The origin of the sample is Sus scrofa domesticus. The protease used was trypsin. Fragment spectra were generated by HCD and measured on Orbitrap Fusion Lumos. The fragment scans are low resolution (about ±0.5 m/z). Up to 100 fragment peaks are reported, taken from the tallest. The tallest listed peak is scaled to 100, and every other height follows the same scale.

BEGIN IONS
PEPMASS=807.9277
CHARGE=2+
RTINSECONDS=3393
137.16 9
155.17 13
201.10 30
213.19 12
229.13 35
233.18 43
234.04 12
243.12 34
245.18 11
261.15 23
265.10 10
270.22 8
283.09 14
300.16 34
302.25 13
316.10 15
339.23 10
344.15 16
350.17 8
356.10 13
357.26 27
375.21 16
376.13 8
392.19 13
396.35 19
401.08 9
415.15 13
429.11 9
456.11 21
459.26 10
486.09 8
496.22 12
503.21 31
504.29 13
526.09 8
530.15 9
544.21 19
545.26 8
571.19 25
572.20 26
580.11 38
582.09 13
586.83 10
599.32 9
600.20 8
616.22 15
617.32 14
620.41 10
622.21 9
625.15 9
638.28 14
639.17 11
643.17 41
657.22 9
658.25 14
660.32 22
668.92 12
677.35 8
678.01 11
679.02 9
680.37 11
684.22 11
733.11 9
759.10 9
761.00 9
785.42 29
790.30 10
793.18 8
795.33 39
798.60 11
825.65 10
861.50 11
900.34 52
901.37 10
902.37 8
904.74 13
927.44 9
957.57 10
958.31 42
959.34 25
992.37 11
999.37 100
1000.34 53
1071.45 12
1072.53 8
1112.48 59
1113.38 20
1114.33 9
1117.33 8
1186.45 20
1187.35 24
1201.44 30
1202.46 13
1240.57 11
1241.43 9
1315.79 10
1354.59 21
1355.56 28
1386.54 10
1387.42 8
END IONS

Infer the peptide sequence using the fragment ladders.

The precursor ion at m/z 807.9277 carries charge 2+, so its neutral mass is 1613.841 Da.

The y series is read from the C-terminus and starts from water plus a proton (19.018):
y 155.17: +136.15 = a gap (residues unknown)
y 270.22: +115.05 = D
y 456.11: +185.89 = a gap that may be W, or A + D, or E + G, or S + V (this step gives no order)
y 571.19: +115.08 = D
y 684.22: +113.03 = L/I
y 785.42: +101.20 = T
y 900.34: +114.92 = D
y 999.37: +99.03 = V
y 1112.48: +113.11 = L/I
y 1240.57: +128.09 = K/Q
y 1354.59: +114.02 = N
Gap between the last y ion and the whole peptide (MH+): 260.26 = a gap that may be E + M, or F + L/I, or L/I + M(+15.99), or P + Y (this step gives no order)

b series | from N-terminus | start H+ (1.007):
b2 261.15: +260.14 = a gap that may be E + M, or F + L/I, or L/I + M(+15.99), or P + Y (this step gives no order)
b3 375.21: +114.06 = N
b4 503.21: +128.00 = K/Q
b5 616.22: +113.01 = L/I

Reading, N- to C-terminus: <gap 260.14>N(K/Q)LVDTLD<gap 185.89>D<gap 136.15> (unresolved stretches are given as masses). L = Leu or Ile.

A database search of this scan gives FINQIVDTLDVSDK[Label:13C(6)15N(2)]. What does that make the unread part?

260.14 = FI (calculated 260.152)
185.89 = VS (calculated 186.100)
136.15 = K[Label:13C(6)15N(2)] (calculated 136.109)
Calculated mass 1613.839 Da; observed 1613.841 Da.

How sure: very strong, 99%
Explained peaks:
m/z 155.17: y_1
m/z 233.18: a_2
m/z 243.12: b_2-H2O
m/z 261.15: b_2
m/z 270.22: y_2
m/z 357.26: y_3 or b_3-H2O
m/z 375.21: b_3
m/z 456.11: y_4
m/z 486.09: b_4-NH3
m/z 503.21: b_4
m/z 504.29: b_4 13C
m/z 571.19: y_5
m/z 599.32: b_5-NH3
m/z 616.22: b_5
m/z 678.01: y_12^2
m/z 684.22: y_6
m/z 785.42: y_7
m/z 900.34: y_8
m/z 901.37: y_8 13C
m/z 999.37: y_9
m/z 1000.34: y_9 13C
m/z 1112.48: y_10
m/z 1113.38: y_10 13C
m/z 1240.57: y_11
m/z 1241.43: y_11 13C
m/z 1354.59: y_12